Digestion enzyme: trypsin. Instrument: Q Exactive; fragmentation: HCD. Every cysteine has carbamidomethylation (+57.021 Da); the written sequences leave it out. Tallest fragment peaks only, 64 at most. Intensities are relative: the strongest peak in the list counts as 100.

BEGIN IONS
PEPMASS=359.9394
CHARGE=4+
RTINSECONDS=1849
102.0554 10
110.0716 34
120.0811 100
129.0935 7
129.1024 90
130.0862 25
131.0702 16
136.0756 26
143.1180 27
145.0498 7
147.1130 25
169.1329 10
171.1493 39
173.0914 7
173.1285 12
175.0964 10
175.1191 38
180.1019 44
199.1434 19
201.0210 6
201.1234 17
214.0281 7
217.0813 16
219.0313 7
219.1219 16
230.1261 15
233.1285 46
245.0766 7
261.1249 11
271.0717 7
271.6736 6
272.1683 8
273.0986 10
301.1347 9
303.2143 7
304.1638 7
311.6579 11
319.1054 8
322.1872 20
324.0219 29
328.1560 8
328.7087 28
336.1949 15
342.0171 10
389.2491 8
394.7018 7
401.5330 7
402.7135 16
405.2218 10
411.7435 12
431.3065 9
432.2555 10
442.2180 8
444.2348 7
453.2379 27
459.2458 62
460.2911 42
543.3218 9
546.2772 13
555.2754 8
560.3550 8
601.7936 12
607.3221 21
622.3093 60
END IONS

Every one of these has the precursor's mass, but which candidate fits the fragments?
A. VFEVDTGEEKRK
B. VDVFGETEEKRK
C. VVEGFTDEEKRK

Answer: C

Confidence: very high, 99%
Ion assignments: 102.06 Imm-E, 120.08 Imm-F, 129.10 y1-H2O, 130.09 y1-NH3, 147.11 y1, 171.15 a2, 199.14 b2, 271.67 y4-H2O++, 272.17 y4-NH3++, 303.21 y2, 336.19 y5-H2O++, 402.71 y6++, 431.31 y3, 444.23 y7-H2O++, 453.24 y7++, 543.32 y4-NH3, 546.28 y9-H2O++, 555.28 y9++, 560.36 y4